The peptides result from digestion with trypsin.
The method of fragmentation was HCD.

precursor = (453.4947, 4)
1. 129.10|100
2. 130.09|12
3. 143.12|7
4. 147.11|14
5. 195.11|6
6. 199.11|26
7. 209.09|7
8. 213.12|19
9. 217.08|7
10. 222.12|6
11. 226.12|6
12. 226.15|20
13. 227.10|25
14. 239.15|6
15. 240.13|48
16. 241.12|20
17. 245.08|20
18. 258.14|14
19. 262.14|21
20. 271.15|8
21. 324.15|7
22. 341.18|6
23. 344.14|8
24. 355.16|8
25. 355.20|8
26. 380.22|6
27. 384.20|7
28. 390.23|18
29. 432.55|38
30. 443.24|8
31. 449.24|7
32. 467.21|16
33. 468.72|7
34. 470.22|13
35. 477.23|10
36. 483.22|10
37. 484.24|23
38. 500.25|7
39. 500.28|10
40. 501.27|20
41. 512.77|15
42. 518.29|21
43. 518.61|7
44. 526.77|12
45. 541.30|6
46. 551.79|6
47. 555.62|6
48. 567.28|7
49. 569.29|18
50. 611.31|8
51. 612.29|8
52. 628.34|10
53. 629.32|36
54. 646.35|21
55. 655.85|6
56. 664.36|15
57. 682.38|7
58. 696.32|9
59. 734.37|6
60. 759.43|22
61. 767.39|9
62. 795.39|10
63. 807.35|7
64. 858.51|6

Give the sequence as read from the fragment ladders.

Precursor neutral mass is 1809.950 Da (m/z 453.4947, charge state 4+).

y ladder, starting at 19.018 for water plus a proton, read from the C-terminus:
y1 147.11: +128.09 = K
y2 262.14: +115.03 = D
y3 390.23: +128.09 = K
y4 518.29: +128.06 = Q
y5 646.35: +128.06 = Q
y6 759.43: +113.08 = L/I
y7 858.51: +99.08 = V
MH+ - last y ion: 952.45 = a gap (residues unknown)

b ladder from the N-terminus, baseline proton = 1.007:
b2 258.14: +257.13 = a gap that may be A + W, or E + K, or R + T (this step gives no order)
b3 355.20: +97.06 = P
b4 484.24: +129.04 = E

The complement of y 858.51 lies 469.21 from b 484.24: a gap (residues unknown)

Combined: [257.13 Da]PE[469.21 Da]VLQQKDK. These steps give only the mass of each gap. I and L are not distinguished.

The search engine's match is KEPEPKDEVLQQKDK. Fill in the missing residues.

KE weighs 257.138, for the gap of 257.13.
PKDE weighs 469.217, for the gap of 469.21.
Calculated mass 1809.947 Da; observed 1809.950 Da.

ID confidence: 99%
Fragment ions: 129.10: y1-H2O | 240.13: b2-H2O | 629.32: y5-NH3 | 199.11: internal EP-CO | 227.10: internal EP | 484.24: b4 | 759.43: y6 | 262.14: y2 | 646.35: y5 | 518.29: y4 | 501.27: y4-NH3 | 226.15: internal PK | 241.12: b2-NH3 | 245.08: internal DE | 569.29: internal PKDEV | 390.23: y3 | 467.21: b4-NH3 | 664.36: y11^2+ | 258.14: b2 | 147.11: y1 | 470.22: internal EPKD | 526.77: b9^2+ | 130.09: y1-NH3 | 500.28: y4-H2O | 628.34: y5-H2O | 477.23: b8^2+ | 696.32: internal PEPKDE | 344.14: internal DEV | 443.24: y11^3+ | 355.20: b3 | 518.61: y13^3+ | 449.24: prec-NH3^4+ | 468.72: b8-NH3^2+ | 500.25: internal QQKD | 567.28: internal PEPKD | 217.08: internal DE-CO | 324.15: internal PEP | 682.38: internal PKDEVL | 209.09: internal EP-H2O | 551.79: y9^2+ | 341.18: internal PKD | 380.22: y6^2+ | 655.85: y11-NH3^2+ | 858.51: y7 | 555.62: b14^3+